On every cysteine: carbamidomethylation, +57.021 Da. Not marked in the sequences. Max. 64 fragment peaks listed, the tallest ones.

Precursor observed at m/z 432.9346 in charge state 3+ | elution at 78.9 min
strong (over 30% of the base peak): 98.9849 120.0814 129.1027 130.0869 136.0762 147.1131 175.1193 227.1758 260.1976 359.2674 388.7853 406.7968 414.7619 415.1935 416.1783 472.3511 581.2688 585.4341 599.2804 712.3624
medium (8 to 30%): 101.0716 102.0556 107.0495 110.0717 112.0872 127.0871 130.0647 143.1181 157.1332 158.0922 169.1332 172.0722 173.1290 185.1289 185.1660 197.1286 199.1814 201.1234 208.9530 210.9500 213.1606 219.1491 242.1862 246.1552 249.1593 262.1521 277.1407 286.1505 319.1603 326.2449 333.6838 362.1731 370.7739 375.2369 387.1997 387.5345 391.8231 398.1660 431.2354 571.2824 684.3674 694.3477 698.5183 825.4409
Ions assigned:
147.11	y1 +K
260.20	y2 +L
359.27	y3 +V
472.35	y4 +L
585.43	y5 +L
698.52	y6 +L
286.15	b2 +RE
415.19	b3 +E
599.28	b5 +PS
712.36	b6 +L
825.44	b7 +L
129.10	y1-18
130.09	y1-17
242.19	y2-18
398.17	b3-17
581.27	b5-18
694.35	b6-18
387.20	a3
571.28	a5
684.37	a6
326.24	int(LLV)
102.06	immonium E
112.09	immonium R-17
Peptide call: REEPSLLLVLK
P(correct): 99%
Elemental formula: C59H105N15O17
Monoisotopic mass: 1295.7813 Da
Intensity explained: 47%
Source protein: Inositol hexakisphosphate and diphosphoinositol-pentakisphosphate kinase 2 (PPIP5K2, O43314)
Species: Homo sapiens
Observed mass: 1295.782 Da
Residues the ladder does not order: R1-E2, P4-S5

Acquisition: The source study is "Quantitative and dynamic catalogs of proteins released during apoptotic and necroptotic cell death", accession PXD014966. The sample analysed here came from Homo sapiens. Conditions of this sample: time: 7 h; method: label-free. The protease used was trypsin. Fragmented by HCD.